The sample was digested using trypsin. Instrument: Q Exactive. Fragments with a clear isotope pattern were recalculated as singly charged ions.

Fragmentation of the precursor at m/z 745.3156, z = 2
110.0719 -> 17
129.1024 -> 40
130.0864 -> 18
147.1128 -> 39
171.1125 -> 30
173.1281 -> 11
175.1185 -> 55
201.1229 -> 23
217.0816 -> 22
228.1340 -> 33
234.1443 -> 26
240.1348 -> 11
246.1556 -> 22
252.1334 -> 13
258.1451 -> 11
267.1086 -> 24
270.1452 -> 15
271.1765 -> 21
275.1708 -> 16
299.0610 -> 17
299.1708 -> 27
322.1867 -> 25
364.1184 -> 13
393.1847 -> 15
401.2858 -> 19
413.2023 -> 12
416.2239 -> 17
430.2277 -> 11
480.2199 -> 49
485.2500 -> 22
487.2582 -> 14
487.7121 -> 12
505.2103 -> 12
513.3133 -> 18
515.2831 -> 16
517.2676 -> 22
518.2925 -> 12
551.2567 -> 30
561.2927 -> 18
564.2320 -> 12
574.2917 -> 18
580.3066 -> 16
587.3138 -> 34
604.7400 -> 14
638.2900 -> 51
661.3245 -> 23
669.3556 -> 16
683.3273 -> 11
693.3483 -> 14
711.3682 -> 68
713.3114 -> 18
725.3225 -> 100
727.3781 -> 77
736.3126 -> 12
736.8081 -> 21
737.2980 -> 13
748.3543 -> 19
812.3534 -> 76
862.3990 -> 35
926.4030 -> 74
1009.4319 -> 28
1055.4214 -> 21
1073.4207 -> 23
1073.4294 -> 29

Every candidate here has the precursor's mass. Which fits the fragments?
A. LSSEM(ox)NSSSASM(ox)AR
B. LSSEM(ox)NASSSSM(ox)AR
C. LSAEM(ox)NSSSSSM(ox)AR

A
How many b and y ions match? 11 for A, 9 for B and 5 for C.

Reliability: 99%
Labelled peaks: {"173.1281": "a2", "175.1185": "y1", "201.1229": "b2", "246.1556": "y2", "270.1452": "b3-H2O", "364.1184": "int SEM(ox)", "416.2239": "y4-CH4SO", "480.2199": "y4", "487.2582": "y5-CH4SO", "551.2567": "y5", "564.2320": "b5", "574.2917": "y6-CH4SO", "638.2900": "y6", "661.3245": "y7-CH4SO", "713.3114": "precursor-CH4SO^2", "725.3225": "y7", "736.3126": "precursor-H2O^2", "736.8081": "precursor-NH3^2", "748.3543": "y8-CH4SO", "812.3534": "y8", "862.3990": "y9-CH4SO", "926.4030": "y9", "1009.4319": "y10-CH4SO", "1055.4214": "y10-H2O", "1073.4294": "y10"}